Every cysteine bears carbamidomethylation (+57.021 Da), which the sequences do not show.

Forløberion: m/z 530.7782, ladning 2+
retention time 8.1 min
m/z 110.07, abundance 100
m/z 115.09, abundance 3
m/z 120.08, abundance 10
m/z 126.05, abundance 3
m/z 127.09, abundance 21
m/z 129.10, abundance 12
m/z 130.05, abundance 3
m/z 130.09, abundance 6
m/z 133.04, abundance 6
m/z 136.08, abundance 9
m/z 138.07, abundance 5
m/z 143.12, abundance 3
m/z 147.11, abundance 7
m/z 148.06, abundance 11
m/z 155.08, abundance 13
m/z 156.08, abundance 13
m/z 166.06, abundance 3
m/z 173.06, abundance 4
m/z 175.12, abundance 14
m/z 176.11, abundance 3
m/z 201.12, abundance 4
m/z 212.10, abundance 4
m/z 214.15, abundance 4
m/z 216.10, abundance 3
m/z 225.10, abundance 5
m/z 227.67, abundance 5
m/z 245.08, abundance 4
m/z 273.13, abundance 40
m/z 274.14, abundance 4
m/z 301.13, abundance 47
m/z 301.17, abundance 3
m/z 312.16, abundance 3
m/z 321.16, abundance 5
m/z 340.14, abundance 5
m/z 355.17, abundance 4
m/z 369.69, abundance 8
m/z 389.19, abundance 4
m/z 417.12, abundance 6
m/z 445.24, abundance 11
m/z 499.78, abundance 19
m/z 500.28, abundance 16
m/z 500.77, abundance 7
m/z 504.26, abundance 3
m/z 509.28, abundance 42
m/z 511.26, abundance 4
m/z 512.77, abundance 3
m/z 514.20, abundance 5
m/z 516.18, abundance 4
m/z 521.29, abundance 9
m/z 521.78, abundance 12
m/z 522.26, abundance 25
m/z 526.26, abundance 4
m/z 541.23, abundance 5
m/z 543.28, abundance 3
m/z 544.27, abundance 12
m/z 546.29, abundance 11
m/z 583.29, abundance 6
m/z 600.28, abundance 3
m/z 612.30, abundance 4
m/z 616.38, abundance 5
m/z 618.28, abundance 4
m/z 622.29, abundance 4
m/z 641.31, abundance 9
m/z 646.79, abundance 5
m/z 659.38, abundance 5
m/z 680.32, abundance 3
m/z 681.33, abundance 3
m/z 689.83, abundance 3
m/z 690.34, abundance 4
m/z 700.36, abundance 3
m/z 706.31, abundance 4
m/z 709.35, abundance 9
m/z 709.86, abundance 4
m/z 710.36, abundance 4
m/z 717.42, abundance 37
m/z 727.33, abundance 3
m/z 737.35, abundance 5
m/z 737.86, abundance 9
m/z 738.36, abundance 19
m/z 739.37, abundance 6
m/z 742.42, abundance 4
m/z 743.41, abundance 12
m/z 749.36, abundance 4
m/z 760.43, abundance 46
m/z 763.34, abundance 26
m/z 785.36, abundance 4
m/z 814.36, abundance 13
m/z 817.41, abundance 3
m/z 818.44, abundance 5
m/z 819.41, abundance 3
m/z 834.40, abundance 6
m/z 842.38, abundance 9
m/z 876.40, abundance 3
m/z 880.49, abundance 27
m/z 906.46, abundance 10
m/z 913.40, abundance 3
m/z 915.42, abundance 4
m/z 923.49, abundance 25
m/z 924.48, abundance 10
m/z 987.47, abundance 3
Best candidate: HYTEAIK[+43.0058]R
Posterior probability: 90%
Mods: carbamylation on K7 | Calculated monoisotopic mass: 1059.5461 Da | Error: -4.0 ppm | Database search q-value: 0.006 | Source protein: Stress-induced-phosphoprotein 1 (STIP1, P31948) | Protein positions: 382-389 | Organism: Homo sapiens | Measured neutral mass: 1059.542 Da | Order not fixed by the main ion series: E4-K7
Peaks accounted for: 110.07 = imm. H; 136.08 = imm. Y; 175.12 = y(1); 273.13 = a(2); 301.13 = b(2); 521.78 = p-H2O^2+; 522.26 = p-NH3^2+; 659.38 = y(5); 742.42 = y(6)-H2O; 760.43 = y(6); 906.46 = y(7)-NH3; 923.49 = y(7)

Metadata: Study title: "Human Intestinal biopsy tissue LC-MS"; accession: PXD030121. The sample analysed here came from Homo sapiens. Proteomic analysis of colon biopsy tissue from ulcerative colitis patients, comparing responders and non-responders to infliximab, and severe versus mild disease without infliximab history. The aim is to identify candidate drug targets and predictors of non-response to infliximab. Conditions of this sample: material: colon biopsy tissue; clinical group: severe ulcerative colitis; treatment: none (no infliximab history). The digestion used trypsin. For these measurements the instrument was Orbitrap Exploris 480 and fragmentation was done by HCD.